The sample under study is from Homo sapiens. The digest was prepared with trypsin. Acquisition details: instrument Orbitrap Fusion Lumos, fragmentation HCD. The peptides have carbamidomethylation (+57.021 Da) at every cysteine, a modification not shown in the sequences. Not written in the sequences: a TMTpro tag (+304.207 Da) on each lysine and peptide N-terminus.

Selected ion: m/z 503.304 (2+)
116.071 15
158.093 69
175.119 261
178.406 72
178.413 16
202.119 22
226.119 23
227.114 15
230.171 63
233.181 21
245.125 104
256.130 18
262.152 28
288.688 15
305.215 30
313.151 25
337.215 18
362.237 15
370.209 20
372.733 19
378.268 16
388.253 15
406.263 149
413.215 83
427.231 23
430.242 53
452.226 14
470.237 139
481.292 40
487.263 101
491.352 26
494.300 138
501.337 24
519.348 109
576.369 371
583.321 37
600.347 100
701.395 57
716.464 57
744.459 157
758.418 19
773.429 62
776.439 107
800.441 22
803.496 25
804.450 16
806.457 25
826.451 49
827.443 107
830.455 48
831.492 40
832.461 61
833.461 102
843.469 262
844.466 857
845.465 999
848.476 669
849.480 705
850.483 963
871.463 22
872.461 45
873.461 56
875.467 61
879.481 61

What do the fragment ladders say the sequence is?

With a charge of 2+, the precursor at m/z 503.304 amounts to 1004.593 Da as a neutral molecule.

Take water plus a proton (19.018) as the start and read the y series from the C-terminus:
y1 175.119: +156.101 = R
y2 262.152: +87.033 = S
y4 430.242: +168.090 = a gap that may be A + P (this step gives no order)
y5 487.263: +57.021 = G
y6 600.347: +113.084 = L/I
Interval from the last y ion to the full peptide (MH+): 405.25 = T with the terminal +304.21

From a start of one proton (1.007), the b ions read from the N-terminal end:
b1 406.263: +405.256 = T with the terminal +304.21
b2 519.348: +113.085 = L/I
b3 576.369: +57.021 = G
b5 744.459: +168.090 = a gap that may be A + P (this step gives no order)
b6 831.492: +87.033 = S
Spacing between the final b ion and MH+ minus water: 156.10 = R

Together the steps give TLG[168.090]SR, with each open stretch written as its mass. Mass does not tell L from I, so L stands for either.

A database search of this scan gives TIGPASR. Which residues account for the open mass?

The gap of 168.090 is PA, calculated 168.090.
Its calculated mass is 1004.594 Da, and the precursor gives 1004.593.

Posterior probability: 0.98
Fragment assignments: y1-NH3 at 158.093, y1 at 175.119, internal GPA at 226.119, y2-NH3 at 245.125, internal PAS at 256.130, y2 at 262.152, intact tag at 305.215, internal GPAS at 313.151, a1 at 378.268, b1 at 406.263, y4-NH3 at 413.215, y4 at 430.242, y5-NH3 at 470.237, y5 at 487.263, a2 at 491.352, precursor-H2O 2+ at 494.300, b2-H2O at 501.337, b2 at 519.348, b3 at 576.369, y6-NH3 at 583.321, y6 at 600.347, a5 at 716.464, b5 at 744.459, a6 at 803.496, b6 at 831.492